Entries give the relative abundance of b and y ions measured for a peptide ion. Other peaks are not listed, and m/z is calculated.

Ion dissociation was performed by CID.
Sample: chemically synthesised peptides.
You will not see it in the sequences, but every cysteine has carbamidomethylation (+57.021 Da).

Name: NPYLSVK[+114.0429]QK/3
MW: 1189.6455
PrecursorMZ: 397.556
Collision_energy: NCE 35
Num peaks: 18
147.113 7 y1
212.103 7 b2
259.158 28 y3++
275.171 30 y2
308.692 19 y4++
352.208 31 y5++
375.166 10 b3
408.751 18 y6++
458.748 20 b7++
488.250 9 b4
490.282 28 y7++
517.309 52 y3
522.777 7 b8++
538.809 100 y8++
575.282 19 b5
616.378 5 y4
674.351 6 b6
703.410 6 y5

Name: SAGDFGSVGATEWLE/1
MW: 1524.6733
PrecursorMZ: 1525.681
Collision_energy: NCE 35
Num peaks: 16
535.215 4 b6
622.247 4 b7
721.315 9 b8
748.351 2 y6
805.373 26 y7
849.374 21 b10
904.441 22 y8
950.421 10 b11
991.473 8 y9
1048.495 18 y10
1079.464 27 b12
1195.563 18 y11
1265.543 48 b13
1367.611 25 y13
1378.627 100 b14
1438.649 1 y14

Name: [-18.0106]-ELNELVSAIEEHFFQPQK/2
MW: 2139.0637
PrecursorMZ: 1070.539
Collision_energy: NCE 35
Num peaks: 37
339.166 18 b3
372.224 39 y3
468.209 62 b4
500.283 6 y4
581.293 67 b5
647.351 15 y5
651.828 2 y10++
680.361 41 b6
687.346 2 y11++
730.862 19 y12++
767.393 7 b7
780.396 14 y13++
794.420 24 y6
820.901 22 b14++
836.938 17 y14++
838.430 7 b8
884.931 2 b15++
901.460 6 y15++
931.478 41 y7
933.457 7 b16++
951.515 6 b9
958.481 7 y16++
997.486 1 b17++
1015.023 6 y17++
1060.521 16 y8
1080.557 2 b10
1189.564 71 y9
1302.648 55 y10
1346.659 14 b12
1373.685 31 y11
1460.717 100 y12
1493.727 14 b13
1559.785 24 y13
1640.796 18 b14
1672.869 2 y14
1768.854 59 b15
1993.965 3 b17

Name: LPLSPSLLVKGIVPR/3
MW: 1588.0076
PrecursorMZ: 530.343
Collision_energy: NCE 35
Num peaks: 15
211.144 16 b2
324.228 6 b3
335.224 6 y6++
411.260 6 b4
484.324 3 y4
508.313 3 b5
524.842 12 b10++
541.346 28 y5
589.885 66 y11++
633.401 100 y12++
669.441 6 y6
689.943 91 y13++
738.469 34 y14++
821.513 3 b8
920.582 6 b9

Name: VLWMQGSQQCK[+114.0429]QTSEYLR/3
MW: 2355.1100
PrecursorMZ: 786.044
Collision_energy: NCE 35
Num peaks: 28
399.239 9 b3
451.266 3 y3
530.280 4 b4
569.796 4 y8++
580.309 4 y4
649.812 8 y9++
658.338 7 b5
667.341 8 y5
713.841 6 y10++
715.360 100 b6
730.842 3 b11++
768.389 17 y6
777.870 5 y11++
821.386 10 y12++
845.395 4 b13++
849.897 51 y13++
888.911 1 b14++
896.447 9 y7
913.926 23 y14++
930.450 2 b8
953.433 1 b15++
979.446 19 y15++
1034.964 1 b16++
1058.509 3 b9
1072.486 33 y16++
1091.506 1 b17++
1129.028 1 y17++
1218.539 2 b10

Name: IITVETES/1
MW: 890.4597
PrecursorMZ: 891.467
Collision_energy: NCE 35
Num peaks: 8
328.223 2 b3
427.292 4 b4
465.183 6 y4
556.334 37 b5
564.251 8 y5
657.382 29 b6
665.299 14 y6
786.424 100 b7